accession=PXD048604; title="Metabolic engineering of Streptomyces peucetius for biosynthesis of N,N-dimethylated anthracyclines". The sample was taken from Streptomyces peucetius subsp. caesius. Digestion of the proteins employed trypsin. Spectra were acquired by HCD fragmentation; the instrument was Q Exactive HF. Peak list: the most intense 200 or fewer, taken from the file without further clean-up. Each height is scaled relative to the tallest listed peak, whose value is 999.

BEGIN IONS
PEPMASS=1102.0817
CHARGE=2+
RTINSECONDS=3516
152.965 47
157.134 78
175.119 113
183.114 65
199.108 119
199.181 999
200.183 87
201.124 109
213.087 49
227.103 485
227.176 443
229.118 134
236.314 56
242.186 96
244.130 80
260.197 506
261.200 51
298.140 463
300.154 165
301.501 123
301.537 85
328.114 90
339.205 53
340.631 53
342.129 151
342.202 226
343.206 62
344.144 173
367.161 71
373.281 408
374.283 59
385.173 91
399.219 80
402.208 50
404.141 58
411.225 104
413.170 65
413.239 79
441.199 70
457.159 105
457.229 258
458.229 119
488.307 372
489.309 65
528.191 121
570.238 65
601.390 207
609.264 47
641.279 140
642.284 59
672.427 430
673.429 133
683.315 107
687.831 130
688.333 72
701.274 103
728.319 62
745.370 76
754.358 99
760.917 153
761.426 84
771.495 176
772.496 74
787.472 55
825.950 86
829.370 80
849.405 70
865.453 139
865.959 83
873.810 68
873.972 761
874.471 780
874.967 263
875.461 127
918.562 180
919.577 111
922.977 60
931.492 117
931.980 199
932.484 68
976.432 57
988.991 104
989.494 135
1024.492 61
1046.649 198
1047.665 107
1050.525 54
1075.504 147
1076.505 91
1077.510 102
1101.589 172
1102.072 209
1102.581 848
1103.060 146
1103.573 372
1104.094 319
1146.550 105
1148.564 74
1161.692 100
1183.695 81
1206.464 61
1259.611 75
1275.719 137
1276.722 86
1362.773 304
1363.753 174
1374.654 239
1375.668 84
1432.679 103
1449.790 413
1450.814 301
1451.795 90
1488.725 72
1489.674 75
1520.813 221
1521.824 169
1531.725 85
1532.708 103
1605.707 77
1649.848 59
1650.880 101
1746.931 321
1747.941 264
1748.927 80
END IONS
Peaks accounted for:
260.197: y_2
373.281: y_3
488.307: y_4
601.390: y_5
672.427: y_6
771.495: y_7
918.562: y_8
1046.649: y_9
1161.692: y_10
1275.719: y_11
1362.773: y_12
1449.790: y_13
1520.813: y_14
760.917: y_14++
1649.848: y_15
1746.931: y_16
873.972: y_16++
931.492: y_17++
988.991: y_18++
227.176: b_2
342.202: b_3
457.229: b_4
683.315: b_6
754.358: b_7
1432.679: b_13
1531.725: b_14
242.186: y_2-H2O
865.453: y_16-NH3++
922.977: y_17-NH3++
849.405: b_16-H2O++
199.181: a_2
1102.072: prec++
199.108: PE-CO internal
201.124: ID-CO internal
213.087: DP internal
227.103: PE internal
229.118: ID internal
244.130: DK internal
298.140: PEA internal
300.154: ALD internal
328.114: DDP internal
342.129: DPE internal
344.144: IDD internal
385.173: PEAS internal
404.141: SSND internal
413.239: ALDL internal
441.199: IDDP internal
457.159: DDPE internal
200.183: a_2 isotope
261.200: y_2 isotope
343.206: b_3 isotope
374.283: y_3 isotope
458.229: b_4 isotope
489.309: y_4 isotope
673.429: y_6 isotope
772.496: y_7 isotope
865.959: y_16-NH3++ isotope
874.471: y_16++ isotope
874.967: y_16++ 2nd isotope
875.461: y_16++ 3rd isotope
989.494: y_18++ isotope
1276.722: y_11 isotope
1521.824: y_14 isotope
1747.941: y_16 isotope
First choice: IIDDPEASSNDKFVALDLLK [near certain]
Mods: none
Chemical formula: C98H159N23O34
Calculated monoisotopic mass: 2202.1420 Da
Intensity explained: 65%
Protein: Fumarate hydratase class I (OGH68_23660, A0ABY6IAZ1)
Order not fixed by the main ion series: L19-K20